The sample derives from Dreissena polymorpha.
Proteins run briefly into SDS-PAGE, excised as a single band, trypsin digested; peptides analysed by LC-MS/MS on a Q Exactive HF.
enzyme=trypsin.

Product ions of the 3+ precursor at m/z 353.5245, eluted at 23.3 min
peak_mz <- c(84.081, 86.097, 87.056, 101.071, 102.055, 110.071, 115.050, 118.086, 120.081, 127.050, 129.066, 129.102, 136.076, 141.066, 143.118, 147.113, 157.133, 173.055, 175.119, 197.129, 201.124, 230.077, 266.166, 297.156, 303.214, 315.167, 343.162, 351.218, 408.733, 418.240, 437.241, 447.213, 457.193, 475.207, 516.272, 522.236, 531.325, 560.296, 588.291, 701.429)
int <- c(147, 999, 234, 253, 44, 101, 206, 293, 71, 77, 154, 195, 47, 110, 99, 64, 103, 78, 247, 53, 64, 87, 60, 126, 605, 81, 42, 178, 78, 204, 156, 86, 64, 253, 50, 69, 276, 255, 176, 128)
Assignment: GGAGDGLIDKR, very strong
Mods: none; Theoretical neutral mass: 1057.5516 Da; Precursor mass error: +0.0 ppm; Backbone bonds with an ion: 8 of 10; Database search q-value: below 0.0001; Protein's organism: Dreissena polymorpha; Stretches of unproven order: G6-L7
Identified fragments: immonium K-NH3 84.081, immonium L/I 86.097, a2 87.056, int GA-CO 101.071, b2 115.050, int GA 129.066, int GD 173.055, y1 175.119, int GDG 230.077, y4²⁺ 266.166, y2 303.214, int GDGL 343.162, y6²⁺ 351.218, y7²⁺ 408.733, y3 418.240, y8²⁺ 437.241, y4 531.325, y6 701.429